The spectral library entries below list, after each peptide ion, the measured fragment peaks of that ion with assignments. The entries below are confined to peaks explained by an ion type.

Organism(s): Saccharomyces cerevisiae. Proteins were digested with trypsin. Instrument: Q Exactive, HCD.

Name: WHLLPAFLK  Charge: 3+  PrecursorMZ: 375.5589
- 84.081:17 [imm K-NH3]
- 86.097:100 [imm L/I]
- 120.081:18 [imm F]
- 129.101:21 [y1-H2O+]
- 130.086:11 [y1-NH3+]
- 147.112:60 [y1+]
- 169.096:19 [internal PA]
- 260.196:16 [y2+]
- 288.179:22 [y5++]
- 316.164:12 [internal PAF]
- 324.144:56 [b2+]
- 407.263:16 [y3+]
- 437.227:62 [b3+]
- 478.296:14 [y4+]
- 550.310:24 [b4+]
Chance of being right: 99%